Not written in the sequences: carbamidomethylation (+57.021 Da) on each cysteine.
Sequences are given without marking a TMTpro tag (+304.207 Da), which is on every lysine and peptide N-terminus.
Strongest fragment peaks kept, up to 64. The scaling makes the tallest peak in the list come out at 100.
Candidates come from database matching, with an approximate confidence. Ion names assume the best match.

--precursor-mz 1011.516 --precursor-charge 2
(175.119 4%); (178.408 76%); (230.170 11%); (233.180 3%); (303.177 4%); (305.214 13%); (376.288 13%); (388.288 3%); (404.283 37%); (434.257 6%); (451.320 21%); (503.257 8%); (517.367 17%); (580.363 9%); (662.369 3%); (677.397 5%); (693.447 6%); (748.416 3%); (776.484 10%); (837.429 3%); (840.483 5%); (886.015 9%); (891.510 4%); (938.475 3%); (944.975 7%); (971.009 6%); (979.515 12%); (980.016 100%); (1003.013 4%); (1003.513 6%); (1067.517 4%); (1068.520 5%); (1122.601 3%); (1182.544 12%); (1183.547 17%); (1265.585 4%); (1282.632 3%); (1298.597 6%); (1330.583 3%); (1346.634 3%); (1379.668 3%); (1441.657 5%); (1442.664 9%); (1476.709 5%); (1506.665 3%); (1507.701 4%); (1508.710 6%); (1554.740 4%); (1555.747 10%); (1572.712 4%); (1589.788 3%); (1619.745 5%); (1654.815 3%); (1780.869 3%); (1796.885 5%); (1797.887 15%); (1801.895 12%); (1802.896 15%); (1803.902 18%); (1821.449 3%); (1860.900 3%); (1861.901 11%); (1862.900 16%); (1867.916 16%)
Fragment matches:
* 451.32 = y1+
* 580.36 = y2+
* 693.45 = y3+
* 840.48 = y4+
* 404.28 = b1+
* 517.37 = b2+
* 677.40 = b3+
* 837.43 = b4+
* 938.48 = b5+
* 1067.52 = b6+
* 1182.54 = b7+
* 1442.66 = b9+
* 776.48 = y4-CH4SO+
* 891.51 = y5-CH4SO+
* 1441.66 = y9-CH4SO+
* 1554.74 = y10-CH4SO+
* 1265.59 = b8-CH4SO+
* 1507.70 = b10-CH4SO+
* 376.29 = a1+
* 979.52 = p-CH4SO++
* 305.21 = whole tag
* 1068.52 = b6+ 13C
* 1183.55 = b7+ 13C
* 1508.71 = b10-CH4SO+ 13C
Proposed peptide: VICCTEDM[Oxidation]LEK, 0.99
Modifications: oxidation on M8; Calculated mass: 2021.0129 Da; Share of listed intensity explained: 35%; Bond coverage: 10 of 10; Organism: Homo sapiens; Neutral mass: 2021.017 Da; Order not shown by the fragments: none

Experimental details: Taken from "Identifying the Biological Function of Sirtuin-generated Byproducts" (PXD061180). Sample organism: Homo sapiens. Recorded for this sample: strain: HCT116; material: cell lysate; extract: soluble fraction after 48-58 °C heat gradient; multiplexed treatments: water control, O-acetyl-ADP-ribose, ADP-ribose, nicotinamide, NAD, AMP (1 mM each). The digesting enzyme was trypsin. Recorded with HCD fragmentation (instrument: Orbitrap Fusion Lumos).